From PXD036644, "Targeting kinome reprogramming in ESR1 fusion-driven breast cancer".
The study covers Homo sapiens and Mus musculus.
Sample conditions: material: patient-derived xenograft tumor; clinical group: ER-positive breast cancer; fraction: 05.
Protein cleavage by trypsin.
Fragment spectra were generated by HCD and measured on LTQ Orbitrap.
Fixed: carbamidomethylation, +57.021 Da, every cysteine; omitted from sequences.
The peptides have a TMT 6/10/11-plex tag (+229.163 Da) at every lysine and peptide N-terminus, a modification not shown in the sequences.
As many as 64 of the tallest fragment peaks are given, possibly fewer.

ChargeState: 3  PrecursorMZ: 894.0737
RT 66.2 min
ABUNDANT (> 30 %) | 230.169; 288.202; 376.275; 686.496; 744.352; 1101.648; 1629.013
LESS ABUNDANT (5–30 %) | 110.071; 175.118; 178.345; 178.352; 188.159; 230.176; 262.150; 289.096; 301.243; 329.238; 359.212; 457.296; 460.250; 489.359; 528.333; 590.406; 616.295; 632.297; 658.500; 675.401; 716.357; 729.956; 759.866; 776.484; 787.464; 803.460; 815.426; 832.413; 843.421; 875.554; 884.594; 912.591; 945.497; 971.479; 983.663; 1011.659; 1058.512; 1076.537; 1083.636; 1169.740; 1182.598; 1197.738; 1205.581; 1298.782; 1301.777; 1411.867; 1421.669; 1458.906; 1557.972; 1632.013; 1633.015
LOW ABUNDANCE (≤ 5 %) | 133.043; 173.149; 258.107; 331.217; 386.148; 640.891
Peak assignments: 175.118: y1 +R; 288.202: y2 +I; 460.250: y4 +GD; 632.297: y6 +GD; 832.413: y8 +SL; 945.497: y9 +I; 1076.537: y10 +M; 1205.581: y11 +E; 359.212: b1 +E; 616.295: b3 +PC; 744.352: b4 +Q; 843.421: b5 +V; 971.479: b6 +Q; 1058.512: b7 +S; 331.217: a1; 716.357: a4; 815.426: a5; 386.148: int. PCQ; 133.043: C(cam) immonium; 230.169: intact tag
First choice: EPCQVQSCQEEMISLGDGDIR
Assignment confidence: secure
Modified residues: only the fixed ones | Molecular formula: C105[13C]4H179N30[15N]O41S3 | Theoretical neutral mass: 2679.2141 Da | Precursor mass error: -5.5 ppm | Bonds covered: 14 of 20 | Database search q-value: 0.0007 | Protein match: Condensin complex subunit 2 (NCAPH, Q15003) | Residues: 395-415 | Taxon: Homo sapiens | Residues the ladder does not order: P2-C3, C8-E10, S14-L15, G16-D17, G18-D19